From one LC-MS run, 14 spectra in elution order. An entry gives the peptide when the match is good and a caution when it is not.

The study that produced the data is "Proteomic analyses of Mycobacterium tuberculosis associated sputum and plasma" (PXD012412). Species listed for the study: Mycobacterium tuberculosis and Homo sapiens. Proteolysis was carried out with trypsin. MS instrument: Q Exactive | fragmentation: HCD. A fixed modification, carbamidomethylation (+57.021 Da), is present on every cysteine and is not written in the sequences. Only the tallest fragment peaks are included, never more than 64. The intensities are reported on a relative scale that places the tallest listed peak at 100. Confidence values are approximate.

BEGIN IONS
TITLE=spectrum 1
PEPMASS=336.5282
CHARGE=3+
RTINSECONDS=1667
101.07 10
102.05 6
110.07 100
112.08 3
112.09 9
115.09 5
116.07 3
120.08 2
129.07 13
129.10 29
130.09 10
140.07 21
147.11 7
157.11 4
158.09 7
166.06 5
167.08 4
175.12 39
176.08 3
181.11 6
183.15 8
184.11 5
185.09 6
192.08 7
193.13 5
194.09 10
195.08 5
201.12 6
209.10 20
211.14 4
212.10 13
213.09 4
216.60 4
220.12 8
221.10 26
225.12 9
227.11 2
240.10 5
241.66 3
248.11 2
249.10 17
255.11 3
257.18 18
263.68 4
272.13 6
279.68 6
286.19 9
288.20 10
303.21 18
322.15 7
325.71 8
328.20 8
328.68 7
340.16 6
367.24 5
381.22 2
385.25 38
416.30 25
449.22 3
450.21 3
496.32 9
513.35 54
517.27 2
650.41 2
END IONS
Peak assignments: 101.07 [a1] | 110.07 [Imm-H] | 112.09 [Imm-R-17] | 129.10 [y1-18] | 130.09 [y1-17] | 147.11 [y1] | 183.15 [int(PI-28)] | 211.14 [int(PI)] | 212.10 [b2-18] | 213.09 [b2-17] | 257.18 [y4(2+)] | 286.19 [y2-17] | 303.21 [y2] | 325.71 [y5(2+)] | 340.16 [b3-18] | 367.24 [int(PIR)] | 381.22 [y6-17(2+)] | 416.30 [y3] | 496.32 [y4-17] | 513.35 [y4] | 650.41 [y5]
Candidates, best first:
  QTQHPIRK (prob. 99%)
Chemical formula: C43H74N16O12
Bonds covered: 5 of 7
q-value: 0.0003
Protein's organism: Homo sapiens
Residues whose order the peaks leave open: Q1-Q3

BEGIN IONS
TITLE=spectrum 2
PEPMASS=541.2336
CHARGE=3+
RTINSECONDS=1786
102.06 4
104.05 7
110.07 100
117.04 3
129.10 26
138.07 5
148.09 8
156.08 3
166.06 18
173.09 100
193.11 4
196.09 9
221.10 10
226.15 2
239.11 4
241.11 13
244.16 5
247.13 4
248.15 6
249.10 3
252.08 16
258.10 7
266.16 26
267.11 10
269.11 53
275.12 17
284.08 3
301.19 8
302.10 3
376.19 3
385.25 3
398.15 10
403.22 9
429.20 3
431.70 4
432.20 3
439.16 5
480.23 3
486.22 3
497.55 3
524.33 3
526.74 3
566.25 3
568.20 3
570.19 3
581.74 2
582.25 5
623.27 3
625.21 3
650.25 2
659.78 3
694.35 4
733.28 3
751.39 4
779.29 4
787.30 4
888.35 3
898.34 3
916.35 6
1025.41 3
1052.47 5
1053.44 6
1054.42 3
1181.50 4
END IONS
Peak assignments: 102.06 [Imm-E] | 104.05 [Imm-M] | 110.07 [Imm-H] | 173.09 [y2] | 226.15 [int(KP)] | 239.11 [int(HE-28)] | 241.11 [a2] | 247.13 [int(HH-28)] | 249.10 [int(HE-18)] | 266.16 [int(HK)] | 267.11 [int(HE)] | 269.11 [b2] | 275.12 [int(HH)] | 301.19 [y3] | 302.10 [int(EGD)] | 398.15 [b3] | 403.22 [int(HHK)] | 429.20 [int(PGHH)] | 439.16 [int(HEGD)] | 497.55 [y14(3+)] | 566.25 [int(PGHHH)] | 570.19 [b5] | 694.35 [int(PGHHHK)]
Candidates, best first:
  MHEGDEGPGHHHKPG (prob. 65%)
  other (prob. 35%)

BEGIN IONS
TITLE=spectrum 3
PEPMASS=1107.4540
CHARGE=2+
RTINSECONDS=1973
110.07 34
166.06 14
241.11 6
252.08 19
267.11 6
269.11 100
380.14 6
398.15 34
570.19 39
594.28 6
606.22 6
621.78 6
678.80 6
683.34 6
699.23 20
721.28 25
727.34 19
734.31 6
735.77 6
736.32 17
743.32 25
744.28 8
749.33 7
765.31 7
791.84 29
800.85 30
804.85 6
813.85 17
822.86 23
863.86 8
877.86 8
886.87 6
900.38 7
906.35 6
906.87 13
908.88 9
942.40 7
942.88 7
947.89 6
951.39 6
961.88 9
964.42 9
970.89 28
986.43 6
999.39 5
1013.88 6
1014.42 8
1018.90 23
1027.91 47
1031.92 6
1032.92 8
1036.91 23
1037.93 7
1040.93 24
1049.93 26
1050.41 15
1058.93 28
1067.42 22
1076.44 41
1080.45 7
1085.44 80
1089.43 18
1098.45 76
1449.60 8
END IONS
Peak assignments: -
Candidates, best first: no peptide assigned

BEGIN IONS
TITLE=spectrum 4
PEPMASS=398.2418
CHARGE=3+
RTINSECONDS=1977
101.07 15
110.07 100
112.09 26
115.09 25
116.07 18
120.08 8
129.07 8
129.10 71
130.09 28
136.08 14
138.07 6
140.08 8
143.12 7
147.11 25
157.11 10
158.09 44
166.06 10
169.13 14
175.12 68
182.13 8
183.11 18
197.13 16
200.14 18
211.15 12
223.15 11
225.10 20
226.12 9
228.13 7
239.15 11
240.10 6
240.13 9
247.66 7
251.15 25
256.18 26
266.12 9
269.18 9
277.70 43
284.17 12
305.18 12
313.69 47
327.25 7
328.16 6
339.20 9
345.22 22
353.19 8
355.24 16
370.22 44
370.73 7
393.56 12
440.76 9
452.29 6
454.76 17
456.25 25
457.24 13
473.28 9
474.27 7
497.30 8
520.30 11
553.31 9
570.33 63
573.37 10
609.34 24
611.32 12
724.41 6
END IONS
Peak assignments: -
Candidates, best first: no peptide assigned

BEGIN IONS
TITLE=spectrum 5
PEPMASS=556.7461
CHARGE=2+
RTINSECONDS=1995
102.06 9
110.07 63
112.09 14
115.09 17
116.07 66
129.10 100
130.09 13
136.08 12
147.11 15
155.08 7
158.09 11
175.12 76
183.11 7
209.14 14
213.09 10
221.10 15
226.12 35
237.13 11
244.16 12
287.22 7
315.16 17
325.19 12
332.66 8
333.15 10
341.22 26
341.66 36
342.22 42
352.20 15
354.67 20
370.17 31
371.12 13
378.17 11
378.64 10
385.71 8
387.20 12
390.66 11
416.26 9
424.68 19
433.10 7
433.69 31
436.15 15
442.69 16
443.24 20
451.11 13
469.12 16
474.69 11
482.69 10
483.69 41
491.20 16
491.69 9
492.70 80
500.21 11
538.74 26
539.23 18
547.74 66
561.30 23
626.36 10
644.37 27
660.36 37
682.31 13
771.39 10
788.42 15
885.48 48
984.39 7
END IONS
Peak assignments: 102.06 [Imm-E] | 112.09 [Imm-R-17] | 129.10 [y1-18] | 130.09 [y1-17] | 147.11 [y1] | 371.12 [y3] | 378.17 [y6(2+)] | 433.69 [y7-18(2+)] | 442.69 [y7(2+)] | 469.12 [y4-17] | 474.69 [b8-18(2+)] | 483.69 [b8(2+)] | 491.20 [y8-18(2+)] | 491.69 [y8-17(2+)] | 500.21 [y8(2+)] | 547.74 [precursor-18(2+)]
Candidates, best first:
  LDELRDEGK + a calcium ion in place of two protons (+37.947 Da) (site open) (prob. 90%)
Protein's organism: Homo sapiens

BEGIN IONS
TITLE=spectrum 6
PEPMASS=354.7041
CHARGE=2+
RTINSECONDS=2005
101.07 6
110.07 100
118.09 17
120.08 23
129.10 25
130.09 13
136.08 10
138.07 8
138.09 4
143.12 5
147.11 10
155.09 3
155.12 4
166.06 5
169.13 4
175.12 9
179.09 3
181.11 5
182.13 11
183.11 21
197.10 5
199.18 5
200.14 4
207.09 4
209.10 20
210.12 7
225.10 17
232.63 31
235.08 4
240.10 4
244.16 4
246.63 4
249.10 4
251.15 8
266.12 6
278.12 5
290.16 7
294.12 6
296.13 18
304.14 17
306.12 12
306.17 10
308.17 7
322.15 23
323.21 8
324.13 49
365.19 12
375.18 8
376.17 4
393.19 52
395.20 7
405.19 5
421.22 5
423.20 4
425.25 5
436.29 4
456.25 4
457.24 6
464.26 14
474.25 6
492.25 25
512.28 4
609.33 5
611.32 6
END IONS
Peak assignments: 110.07 [Imm-H] | 118.09 [y1] | 169.13 [a2] | 246.63 [b5(2+)] | 278.12 [int(SHA-18)] | 296.13 [int(SHA)] | 304.14 [int(PSH-18)] | 308.17 [int(HAV)] | 322.15 [int(PSH)] | 393.19 [int(PSHA)] | 395.20 [int(SHAV)] | 421.22 [b4] | 425.25 [y4] | 464.26 [a5] | 474.25 [b5-18] | 492.25 [b5] | 512.28 [y5] | 609.33 [y6]
Candidates, best first:
  VPSHAVV (prob. 85%)
  other (prob. 15%)
Chemical formula: C32H53N9O9
Bonds covered: 6 of 6
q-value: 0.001
Residues whose order the peaks leave open: none

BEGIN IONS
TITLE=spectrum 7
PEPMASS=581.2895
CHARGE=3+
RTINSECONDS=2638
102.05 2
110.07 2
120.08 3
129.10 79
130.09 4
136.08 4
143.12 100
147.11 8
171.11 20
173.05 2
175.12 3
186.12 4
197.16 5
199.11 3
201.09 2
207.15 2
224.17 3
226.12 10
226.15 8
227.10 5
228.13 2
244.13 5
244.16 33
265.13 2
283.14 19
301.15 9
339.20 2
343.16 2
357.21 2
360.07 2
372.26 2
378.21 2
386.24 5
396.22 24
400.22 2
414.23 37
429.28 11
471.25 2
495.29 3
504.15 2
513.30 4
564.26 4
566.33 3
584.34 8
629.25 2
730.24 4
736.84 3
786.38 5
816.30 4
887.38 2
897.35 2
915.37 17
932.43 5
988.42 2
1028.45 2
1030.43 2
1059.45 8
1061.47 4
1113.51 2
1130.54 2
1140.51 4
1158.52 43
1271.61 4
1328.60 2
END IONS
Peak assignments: 102.05 [a1] | 129.10 [y1-18] | 130.09 [y1-17] | 147.11 [y1] | 339.20 [b3-18] | 357.21 [b3] | 471.25 [b4] | 566.33 [b5-18] | 584.34 [b5] | 1059.45 [y8] | 1140.51 [y9-18] | 1158.52 [y9] | 1271.61 [y10]
Candidates, best first:
  EVKNLVEKTNCELK plus a potassium ion in place of a proton (+37.956 Da), site not determined (prob. 40%)
  other (prob. 60%)

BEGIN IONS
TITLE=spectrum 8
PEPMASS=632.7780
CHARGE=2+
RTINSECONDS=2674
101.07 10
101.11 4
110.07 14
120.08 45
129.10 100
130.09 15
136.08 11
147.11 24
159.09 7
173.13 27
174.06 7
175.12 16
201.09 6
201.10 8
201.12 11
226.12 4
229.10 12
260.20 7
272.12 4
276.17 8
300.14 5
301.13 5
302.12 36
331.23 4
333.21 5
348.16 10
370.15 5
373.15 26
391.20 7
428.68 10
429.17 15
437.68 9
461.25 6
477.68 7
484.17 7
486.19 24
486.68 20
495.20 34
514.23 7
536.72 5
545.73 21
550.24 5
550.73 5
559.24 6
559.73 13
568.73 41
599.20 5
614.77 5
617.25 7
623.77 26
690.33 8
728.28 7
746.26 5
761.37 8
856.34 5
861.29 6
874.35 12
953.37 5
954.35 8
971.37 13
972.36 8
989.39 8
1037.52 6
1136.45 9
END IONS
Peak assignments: 101.11 [Imm-K] | 120.08 [Imm-F] | 129.10 [y1-18] | 130.09 [y1-17] | 147.11 [y1] | 276.17 [b2] | 391.20 [b3] | 428.68 [y7-18(2+)] | 429.17 [b7(2+)] | 437.68 [y7(2+)] | 477.68 [b8-17(2+)] | 486.19 [b8(2+)] | 486.68 [y8-17(2+)] | 495.20 [y8(2+)] | 550.24 [y9-18(2+)] | 559.24 [y9(2+)] | 559.73 [b9(2+)] | 623.77 [precursor-18(2+)] | 856.34 [y7-18] | 874.35 [y7] | 953.37 [b8-18] | 954.35 [b8-17] | 971.37 [b8] | 972.36 [y8-17] | 989.39 [y8]
Candidates, best first:
  FKDLGEENFK with a calcium ion in place of two protons (+37.947 Da); the site is not settled (prob. 90%)
Protein's organism: Homo sapiens

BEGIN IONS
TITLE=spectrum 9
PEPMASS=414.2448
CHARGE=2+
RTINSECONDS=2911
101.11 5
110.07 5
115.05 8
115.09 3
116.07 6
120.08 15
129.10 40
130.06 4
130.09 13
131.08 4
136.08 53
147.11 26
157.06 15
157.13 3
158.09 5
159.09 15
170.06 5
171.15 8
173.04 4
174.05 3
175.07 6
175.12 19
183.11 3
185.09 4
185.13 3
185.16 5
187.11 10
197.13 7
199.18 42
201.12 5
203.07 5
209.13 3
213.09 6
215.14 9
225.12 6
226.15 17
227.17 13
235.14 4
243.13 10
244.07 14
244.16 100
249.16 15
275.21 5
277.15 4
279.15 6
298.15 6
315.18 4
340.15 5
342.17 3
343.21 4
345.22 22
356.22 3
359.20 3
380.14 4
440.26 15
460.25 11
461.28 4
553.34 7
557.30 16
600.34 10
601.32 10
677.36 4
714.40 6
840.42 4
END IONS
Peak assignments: 101.11 [Imm-K] | 129.10 [y1-18] | 130.09 [y1-17] | 147.11 [y1] | 199.18 [a2] | 226.15 [y2-18] | 227.17 [b2] | 244.16 [y2] | 356.22 [b3] | 359.20 [y3] | 601.32 [y5] | 714.40 [y6]
Candidates, best first:
  LLELDPK (prob. 99%)
Chemical formula: C38H66N8O12
Bonds covered: 6 of 6
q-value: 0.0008
Protein's organism: Homo sapiens
Residues whose order the peaks leave open: none

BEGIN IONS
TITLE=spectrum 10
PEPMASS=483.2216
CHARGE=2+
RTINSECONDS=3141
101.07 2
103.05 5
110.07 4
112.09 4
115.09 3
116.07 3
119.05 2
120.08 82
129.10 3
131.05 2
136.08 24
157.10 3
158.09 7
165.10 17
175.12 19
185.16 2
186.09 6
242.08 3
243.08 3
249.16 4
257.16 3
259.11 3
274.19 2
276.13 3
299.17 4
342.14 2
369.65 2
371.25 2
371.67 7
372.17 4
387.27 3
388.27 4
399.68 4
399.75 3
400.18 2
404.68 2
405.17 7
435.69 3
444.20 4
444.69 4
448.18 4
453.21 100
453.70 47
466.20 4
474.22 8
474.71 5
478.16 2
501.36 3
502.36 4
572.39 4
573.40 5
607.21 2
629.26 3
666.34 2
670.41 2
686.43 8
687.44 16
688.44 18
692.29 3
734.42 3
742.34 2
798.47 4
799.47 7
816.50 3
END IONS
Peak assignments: -
Candidates, best first: unknown

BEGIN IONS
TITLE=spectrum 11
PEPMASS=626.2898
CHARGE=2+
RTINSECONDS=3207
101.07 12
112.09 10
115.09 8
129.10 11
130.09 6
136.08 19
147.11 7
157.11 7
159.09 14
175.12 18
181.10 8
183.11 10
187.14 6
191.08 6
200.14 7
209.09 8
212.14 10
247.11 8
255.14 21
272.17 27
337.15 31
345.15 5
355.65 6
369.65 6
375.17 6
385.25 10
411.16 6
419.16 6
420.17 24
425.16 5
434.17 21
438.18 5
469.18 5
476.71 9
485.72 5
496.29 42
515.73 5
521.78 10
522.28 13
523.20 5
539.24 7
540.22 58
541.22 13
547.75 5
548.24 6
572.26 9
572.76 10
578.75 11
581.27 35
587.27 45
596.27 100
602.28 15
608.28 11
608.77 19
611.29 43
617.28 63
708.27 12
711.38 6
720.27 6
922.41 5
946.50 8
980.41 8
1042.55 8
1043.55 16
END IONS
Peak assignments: 101.07 [Imm-Q] | 112.09 [Imm-R-17] | 157.11 [y1-18] | 159.09 [Imm-W] | 175.12 [y1] | 255.14 [y2-17] | 272.17 [y2] | 375.17 [y6-18(2+)] | 385.25 [y3] | 476.71 [y8(2+)] | 617.28 [precursor-18(2+)] | 980.41 [b8]
Candidates, best first:
  WLQGSQELPR with a calcium ion in place of two protons (+37.947 Da); the site is not settled (prob. 30%)
  other (prob. 70%)

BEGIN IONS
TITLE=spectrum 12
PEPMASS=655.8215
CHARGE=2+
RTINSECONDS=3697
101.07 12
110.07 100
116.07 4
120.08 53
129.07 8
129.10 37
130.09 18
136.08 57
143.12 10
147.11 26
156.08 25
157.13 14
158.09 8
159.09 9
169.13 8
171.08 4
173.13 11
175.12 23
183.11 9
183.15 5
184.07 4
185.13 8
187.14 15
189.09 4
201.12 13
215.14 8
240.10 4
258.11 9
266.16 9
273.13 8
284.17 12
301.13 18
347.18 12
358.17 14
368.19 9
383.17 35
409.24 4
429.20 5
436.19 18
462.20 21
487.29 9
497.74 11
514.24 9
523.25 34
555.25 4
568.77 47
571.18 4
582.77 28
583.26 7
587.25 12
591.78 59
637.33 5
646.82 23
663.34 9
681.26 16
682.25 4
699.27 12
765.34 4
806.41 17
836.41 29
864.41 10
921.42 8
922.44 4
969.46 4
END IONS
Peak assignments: 110.07 [Imm-H] | 129.10 [y1-18] | 130.09 [y1-17] | 136.08 [Imm-Y] | 147.11 [y1] | 157.13 [a2] | 185.13 [b2] | 266.16 [y2-18] | 284.17 [y2] | 368.19 [b4-18] | 497.74 [y8-18(2+)] | 555.25 [y9-17(2+)] | 582.77 [b10(2+)] | 646.82 [precursor-18(2+)] | 681.26 [y5-18] | 682.25 [y5-17] | 699.27 [y5] | 765.34 [b7] | 836.41 [a8] | 864.41 [b8]
Candidates, best first:
  ALNSIIDVYHK and a calcium ion in place of two protons (+37.947 Da), position not fixed by the fragments (prob. 90%)
Protein's organism: Homo sapiens

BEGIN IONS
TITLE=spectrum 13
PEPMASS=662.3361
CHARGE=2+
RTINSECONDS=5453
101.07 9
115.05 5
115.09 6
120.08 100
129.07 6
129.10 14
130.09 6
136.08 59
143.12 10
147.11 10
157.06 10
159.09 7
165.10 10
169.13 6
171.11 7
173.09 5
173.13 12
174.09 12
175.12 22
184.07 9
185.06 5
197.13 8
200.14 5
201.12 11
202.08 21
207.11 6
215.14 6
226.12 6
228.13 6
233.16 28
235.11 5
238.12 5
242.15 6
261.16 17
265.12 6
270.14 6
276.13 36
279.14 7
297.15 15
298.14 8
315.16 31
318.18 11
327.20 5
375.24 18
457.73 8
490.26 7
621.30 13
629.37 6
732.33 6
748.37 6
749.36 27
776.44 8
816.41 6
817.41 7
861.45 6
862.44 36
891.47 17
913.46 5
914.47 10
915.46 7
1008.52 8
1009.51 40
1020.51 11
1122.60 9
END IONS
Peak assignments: 101.07 [Imm-Q] | 120.08 [Imm-F] | 129.10 [y1-18] | 130.09 [y1-17] | 147.11 [y1] | 174.09 [a2] | 184.07 [b2-18] | 185.06 [b2-17] | 202.08 [b2] | 261.16 [y2] | 297.15 [b3-18] | 298.14 [b3-17] | 315.16 [b3] | 861.45 [y7] | 1008.52 [y8]
Candidates, best first:
  NSLFQQGMRNK with an M+1 precursor (prob. 98%)
Chemical formula: C55H91N19O17S
Bonds covered: 5 of 10
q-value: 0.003
Protein's organism: Homo sapiens
Residues whose order the peaks leave open: N1-S2, Q5-R9

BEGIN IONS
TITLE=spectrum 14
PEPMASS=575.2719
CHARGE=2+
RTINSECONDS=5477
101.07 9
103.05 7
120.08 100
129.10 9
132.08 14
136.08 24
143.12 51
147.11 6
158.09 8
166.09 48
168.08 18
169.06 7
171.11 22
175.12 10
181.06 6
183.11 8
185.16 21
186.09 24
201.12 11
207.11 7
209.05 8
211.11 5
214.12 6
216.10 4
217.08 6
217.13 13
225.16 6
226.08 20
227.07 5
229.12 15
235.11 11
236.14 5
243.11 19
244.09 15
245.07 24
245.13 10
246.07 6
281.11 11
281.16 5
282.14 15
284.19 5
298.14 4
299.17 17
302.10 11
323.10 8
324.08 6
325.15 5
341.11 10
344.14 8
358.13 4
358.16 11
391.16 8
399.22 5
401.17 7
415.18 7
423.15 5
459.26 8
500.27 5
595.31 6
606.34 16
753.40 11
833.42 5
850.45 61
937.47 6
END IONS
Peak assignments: 101.07 [Imm-Q] | 120.08 [Imm-F] | 143.12 [a2] | 166.09 [y1] | 171.11 [b2] | 281.11 [y2] | 284.19 [b3] | 344.14 [int(DEV)] | 358.16 [int(IDE)] | 391.16 [y3-18] | 399.22 [b4]
Candidates, best first:
  GLIDEVNQDF (prob. 70%)
  other (prob. 30%)